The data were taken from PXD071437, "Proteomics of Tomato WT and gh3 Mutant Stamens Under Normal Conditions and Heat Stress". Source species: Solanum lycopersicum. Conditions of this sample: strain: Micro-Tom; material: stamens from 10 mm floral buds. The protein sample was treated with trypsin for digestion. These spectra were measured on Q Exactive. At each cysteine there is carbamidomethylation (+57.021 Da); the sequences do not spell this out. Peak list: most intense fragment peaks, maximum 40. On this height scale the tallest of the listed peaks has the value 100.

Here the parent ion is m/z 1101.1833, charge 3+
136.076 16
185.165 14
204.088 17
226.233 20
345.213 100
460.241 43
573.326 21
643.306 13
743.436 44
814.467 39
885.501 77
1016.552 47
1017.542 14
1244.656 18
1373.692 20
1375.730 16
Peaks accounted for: 345.21: y3; 885.50: y9; 1016.55: y10; 743.44: y7; 460.24: y4; 814.47: y8; 573.33: y5; 1373.69: y13; 1244.66: y12; 136.08: Imm-Y; 185.17: a2; 643.31: b6
Sequence: VLSNDNPNYGYNAATGNYEDLMAAGIIDPTK
Chance of being right: 90%
PTMs: none
Calculated monoisotopic mass: 3300.5245 Da
Share of listed intensity explained: 87%
Cleavages seen: 10 of 30
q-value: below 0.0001
Source protein: RuBisCO large subunit-binding protein subunit beta, chloroplastic (A0A3Q7FWZ9)
Order not shown by the fragments: V1-N6, P7-Y18, D20-L21, G25-I26, P29-K31